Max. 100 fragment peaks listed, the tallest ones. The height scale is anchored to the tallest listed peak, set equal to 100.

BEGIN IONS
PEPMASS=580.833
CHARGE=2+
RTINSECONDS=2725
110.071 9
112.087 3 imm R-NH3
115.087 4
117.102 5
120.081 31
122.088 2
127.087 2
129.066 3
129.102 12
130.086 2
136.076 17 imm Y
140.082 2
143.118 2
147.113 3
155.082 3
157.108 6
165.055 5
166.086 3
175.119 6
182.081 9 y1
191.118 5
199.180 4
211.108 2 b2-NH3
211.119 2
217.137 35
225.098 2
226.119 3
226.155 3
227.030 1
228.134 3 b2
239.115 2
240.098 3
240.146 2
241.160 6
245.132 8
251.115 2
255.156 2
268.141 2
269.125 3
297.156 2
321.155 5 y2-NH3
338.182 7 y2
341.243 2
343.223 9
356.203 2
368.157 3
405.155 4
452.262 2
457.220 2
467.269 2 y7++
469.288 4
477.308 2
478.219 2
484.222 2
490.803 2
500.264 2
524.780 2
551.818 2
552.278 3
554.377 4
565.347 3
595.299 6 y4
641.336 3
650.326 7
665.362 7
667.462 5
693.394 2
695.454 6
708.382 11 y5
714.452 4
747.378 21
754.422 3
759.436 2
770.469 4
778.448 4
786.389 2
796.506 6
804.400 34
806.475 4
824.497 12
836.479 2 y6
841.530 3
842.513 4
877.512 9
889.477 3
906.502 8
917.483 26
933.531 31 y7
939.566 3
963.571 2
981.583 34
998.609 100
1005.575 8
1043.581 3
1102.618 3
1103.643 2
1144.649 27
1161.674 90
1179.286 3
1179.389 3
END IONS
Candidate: VQPKLWARY [90%]
Mods: none
Calculated mass: 1159.6502 Da
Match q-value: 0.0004
Source protein: NADH dehydrogenase [ubiquinone] 1 alpha subcomplex subunit 2 (NDUFA2, O43678)
Probably co-isolated: RQALLIERY (2+), giving b3 356.20, b4 469.29, y5 693.39, b6 695.45, y6 806.48, b7 824.50, y7 877.51, y8 1005.58

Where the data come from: organism=Homo sapiens. Experimental condition: material: lung tumor tissue; clinical group: non-small cell lung carcinoma; extract: MHC class I immunoprecipitation (W6/32), eluted peptides. The peptides went into the measurement without being digested by a protease. What were the spectra measured on? orbitrap.